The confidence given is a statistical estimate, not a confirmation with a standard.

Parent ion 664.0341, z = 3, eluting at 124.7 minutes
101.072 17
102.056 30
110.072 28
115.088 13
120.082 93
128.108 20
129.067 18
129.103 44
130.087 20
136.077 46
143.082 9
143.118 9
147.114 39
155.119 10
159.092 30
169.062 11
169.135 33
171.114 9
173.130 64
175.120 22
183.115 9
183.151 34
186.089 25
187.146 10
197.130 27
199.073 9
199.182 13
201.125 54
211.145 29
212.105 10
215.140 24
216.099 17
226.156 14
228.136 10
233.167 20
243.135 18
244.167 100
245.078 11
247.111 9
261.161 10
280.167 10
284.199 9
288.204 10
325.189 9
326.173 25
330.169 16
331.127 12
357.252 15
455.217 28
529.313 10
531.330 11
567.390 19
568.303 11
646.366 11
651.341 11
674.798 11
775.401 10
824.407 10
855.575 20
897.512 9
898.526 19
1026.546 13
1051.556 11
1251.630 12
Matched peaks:
- y1, 147.114
- y2, 244.167
- y3, 357.252
- y5, 567.390
- y5^2, 284.199
- y8, 897.512
- y9, 1026.546
- b2, 201.125
- y1-18, 129.103
- y1-17, 130.087
- y2-18, 226.156
- b2-18, 183.115
- b3-18, 280.167
- a2, 173.130
- internal NPI, 325.189
- internal PLD, 326.173
- internal DTN, 331.127
- internal PLDE, 455.217
- internal PLDEI, 568.303
- internal PVPLDE, 651.341
- immonium E, 102.056
Peptide: VTPVPLDEIEDTNPIIPK
Confidence in the match: 90%
Share of listed intensity explained: 41% | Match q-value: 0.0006 | Organism: Candida albicans | Measured neutral mass: 1989.080 Da

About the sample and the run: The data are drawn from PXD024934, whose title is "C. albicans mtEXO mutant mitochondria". Species: Candida albicans. Experimental condition: material: isolated mitochondria; extract: FASP trypsin digest. Digestion of the proteins employed trypsin. Spectra were recorded on LTQ Orbitrap Elite using HCD fragmentation.